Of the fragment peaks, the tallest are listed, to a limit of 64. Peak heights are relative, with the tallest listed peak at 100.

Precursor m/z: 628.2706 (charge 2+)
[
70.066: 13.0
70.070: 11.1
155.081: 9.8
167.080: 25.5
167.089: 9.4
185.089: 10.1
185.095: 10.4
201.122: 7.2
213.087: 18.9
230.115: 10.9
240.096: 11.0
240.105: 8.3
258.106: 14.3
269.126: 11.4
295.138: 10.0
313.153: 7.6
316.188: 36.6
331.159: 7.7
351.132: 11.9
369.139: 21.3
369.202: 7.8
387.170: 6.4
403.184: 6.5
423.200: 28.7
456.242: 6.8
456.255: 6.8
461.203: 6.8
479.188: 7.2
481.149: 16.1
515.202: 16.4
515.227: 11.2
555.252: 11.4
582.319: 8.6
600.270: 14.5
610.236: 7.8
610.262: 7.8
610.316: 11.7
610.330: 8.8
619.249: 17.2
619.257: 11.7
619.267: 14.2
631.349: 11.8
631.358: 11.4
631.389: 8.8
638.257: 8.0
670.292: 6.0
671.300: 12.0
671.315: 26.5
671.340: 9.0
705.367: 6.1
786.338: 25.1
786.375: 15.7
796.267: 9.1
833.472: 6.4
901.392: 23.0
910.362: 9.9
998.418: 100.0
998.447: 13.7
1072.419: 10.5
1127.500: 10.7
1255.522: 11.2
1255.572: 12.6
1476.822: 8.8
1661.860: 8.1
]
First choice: QEPDDARDYF
Chance of being right: 90%
Alternatives: none
Share of listed intensity explained: 31%
Bonds covered: 4 of 9
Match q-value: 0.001
Protein: Dual specificity protein kinase TTK (TTK, P33981)
Protein positions: 123-132
Neutral mass: 1254.527 Da
Ion assignments: {"70.066": "imm. P", "230.115": "a2", "240.096": "b2-H2O", "258.106": "b2", "555.252": "internal PDDAR", "600.270": "y4", "619.257": "precursor-H2O 2+", "671.315": "y5", "786.338": "y6", "910.362": "b8-NH3", "998.418": "y8", "1072.419": "b9-H2O", "1255.522": "precursor"}

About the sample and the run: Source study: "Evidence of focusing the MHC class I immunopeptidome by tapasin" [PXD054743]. Taxonomy: Homo sapiens. Non-denaturing cell lysis, MHC class I immunoaffinity purification with pan-HLA class I antibody W6/32, acid elution of peptides, fractionation into 9 peptide pools per line; DDA on a SCIEX TripleTOF 5600+. The sample: strain: LCL 721.220; material: B-lymphoblast cell line; genotype: HLA-B*44:05 with tapasin; extract: MHC class I immunoaffinity purified peptides, acid eluted; fraction: 4. These are peptides measured without any protease digest. Mass spectrometer used: TripleTOF 5600.